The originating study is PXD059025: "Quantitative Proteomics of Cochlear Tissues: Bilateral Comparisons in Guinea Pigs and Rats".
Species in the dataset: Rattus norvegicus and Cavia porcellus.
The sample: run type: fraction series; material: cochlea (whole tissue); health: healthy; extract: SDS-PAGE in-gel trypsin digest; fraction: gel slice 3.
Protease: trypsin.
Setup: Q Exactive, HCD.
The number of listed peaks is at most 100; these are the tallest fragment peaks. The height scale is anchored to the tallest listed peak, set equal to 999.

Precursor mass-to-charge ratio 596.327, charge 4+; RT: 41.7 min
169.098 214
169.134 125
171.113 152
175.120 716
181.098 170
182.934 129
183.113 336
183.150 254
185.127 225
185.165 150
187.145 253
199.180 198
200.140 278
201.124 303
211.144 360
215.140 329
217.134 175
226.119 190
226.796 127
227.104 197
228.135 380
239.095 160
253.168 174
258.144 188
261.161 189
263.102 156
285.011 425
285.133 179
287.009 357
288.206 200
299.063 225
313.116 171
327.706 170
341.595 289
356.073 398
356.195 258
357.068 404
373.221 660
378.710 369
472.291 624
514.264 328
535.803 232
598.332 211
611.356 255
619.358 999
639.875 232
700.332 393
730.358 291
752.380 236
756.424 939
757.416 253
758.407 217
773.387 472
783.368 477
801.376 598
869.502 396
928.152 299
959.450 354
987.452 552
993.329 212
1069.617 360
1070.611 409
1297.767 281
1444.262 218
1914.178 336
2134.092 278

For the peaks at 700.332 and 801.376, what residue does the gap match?
A difference of 101.044 is observed; it matches threonine (T), residue mass 101.048.

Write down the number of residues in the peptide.
20 residues.

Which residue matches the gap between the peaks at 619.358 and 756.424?
That is a gap of 137.066, so it matches histidine (H) (residue mass 137.059).

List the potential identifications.
LREDEGTWVQVSLLHFVPTR
How sure: high, 99%
Close rivals: none

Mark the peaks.
| m/z | ion |
|---|---|
| 175.120 | y1 |
| 183.113 | internal-SL-H2O |
| 201.124 | internal-SL |
| 228.135 | y4-NH3++ |
| 253.168 | b2-NH3 |
| 356.195 | y3-NH3 |
| 373.221 | y3 |
| 378.710 | y6++ |
| 472.291 | y4 |
| 514.264 | b4 |
| 619.358 | y5 |
| 639.875 | y11-H2O++ |
| 700.332 | b6 |
| 756.424 | y6 |
| 783.368 | b7-H2O |
| 801.376 | b7 |
| 869.502 | y7 |
| 987.452 | b8 |
| 1069.617 | y9 |

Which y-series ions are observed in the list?
y1, y3, y4, y5, y6, y7 and y9.

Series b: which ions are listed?
b4, b6, b7 and b8.

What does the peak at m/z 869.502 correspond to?
You are looking at y7 at m/z 869.502, which corresponds to the last 7 residues (LHFVPTR), charge 1+.